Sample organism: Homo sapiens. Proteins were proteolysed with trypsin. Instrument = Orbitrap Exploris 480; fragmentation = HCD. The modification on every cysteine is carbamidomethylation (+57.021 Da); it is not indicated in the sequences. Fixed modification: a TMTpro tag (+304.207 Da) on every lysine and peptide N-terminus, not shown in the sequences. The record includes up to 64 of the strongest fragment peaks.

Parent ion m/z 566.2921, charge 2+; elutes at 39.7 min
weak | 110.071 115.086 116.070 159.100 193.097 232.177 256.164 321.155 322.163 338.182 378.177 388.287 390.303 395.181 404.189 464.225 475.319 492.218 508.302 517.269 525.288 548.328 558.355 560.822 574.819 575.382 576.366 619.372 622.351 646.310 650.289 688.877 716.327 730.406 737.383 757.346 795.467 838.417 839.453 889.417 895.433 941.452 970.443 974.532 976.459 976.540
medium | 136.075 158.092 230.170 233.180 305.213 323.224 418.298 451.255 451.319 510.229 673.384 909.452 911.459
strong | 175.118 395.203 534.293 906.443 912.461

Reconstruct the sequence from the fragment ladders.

For precursor m/z 566.2921 and charge 2+: neutral mass 1130.570 Da.

From a start of water plus a proton (19.018), the y ions read from the C-terminal end:
y1 175.118: +156.100 = R
y2 338.182: +163.064 = Y
y3 395.203: +57.021 = G
y4 510.229: +115.026 = D
MH+ exceeds the last y ion by 621.35, corresponding to a gap (residues unknown)

b ions: N-terminus first, starting mass one proton (1.007):
b1 418.298: +417.291 = L/I with the terminal +304.21
b2 475.319: +57.021 = G
b3 622.351: +147.032 = M(+15.99)
b4 737.383: +115.032 = D
Gap from the last b ion to MH+ - H2O: 376.18 = a gap (residues unknown)

Matched to LGM(ox)DGYR, 1130.571 Da calc. These steps cannot tell L from I.

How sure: almost certain, 99%
Ion assignments: 534.293 p-CH4SO^2+, 395.203 y3, 175.118 y1, 305.213 intact tag, 136.075 imm Y, 158.092 y1-NH3, 673.384 b4-CH4SO, 510.229 y4, 418.298 b1, 730.406 b5-CH4SO, 475.319 b2, 492.218 y4-H2O, 390.303 a1, 378.177 y3-NH3, 558.355 b3-CH4SO, 622.351 b3, 321.155 y2-NH3, 737.383 b4, 650.289 y6-CH4SO, 338.182 y2